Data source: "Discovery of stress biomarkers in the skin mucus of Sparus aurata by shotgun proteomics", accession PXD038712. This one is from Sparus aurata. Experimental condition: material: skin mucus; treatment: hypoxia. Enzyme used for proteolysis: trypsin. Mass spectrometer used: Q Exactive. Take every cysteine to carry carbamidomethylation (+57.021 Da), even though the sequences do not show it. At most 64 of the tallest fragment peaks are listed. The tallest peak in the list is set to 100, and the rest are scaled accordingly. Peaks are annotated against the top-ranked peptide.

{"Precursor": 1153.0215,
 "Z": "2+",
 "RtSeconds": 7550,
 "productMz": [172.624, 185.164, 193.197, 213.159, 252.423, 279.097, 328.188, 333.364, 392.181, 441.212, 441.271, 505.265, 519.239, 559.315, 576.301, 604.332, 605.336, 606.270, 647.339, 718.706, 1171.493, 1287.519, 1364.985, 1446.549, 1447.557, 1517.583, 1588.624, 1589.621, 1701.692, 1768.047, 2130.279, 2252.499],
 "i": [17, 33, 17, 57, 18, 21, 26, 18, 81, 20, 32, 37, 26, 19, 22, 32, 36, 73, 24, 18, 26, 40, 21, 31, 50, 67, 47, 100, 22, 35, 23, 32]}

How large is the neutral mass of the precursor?
Result 2304.028 Da; calc: (m/z − 1.00728) × 2.

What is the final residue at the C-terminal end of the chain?
K = lysine.

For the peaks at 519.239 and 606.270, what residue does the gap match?
That is a gap of 87.031, so it matches serine (S) (residue mass 87.032).

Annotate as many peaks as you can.
185.164 a2, 213.159 b2, 328.188 int VLD, 392.181 int LDY, 441.271 b4, 505.265 int LDYL, 519.239 y4, 604.332 b5, 606.270 y5, 1171.493 y9, 1446.549 y11, 1447.557 y11 iso1, 1517.583 y12, 1588.624 y13, 1701.692 y14

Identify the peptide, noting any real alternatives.
LVLDYLAACDECYISDQEK [secure]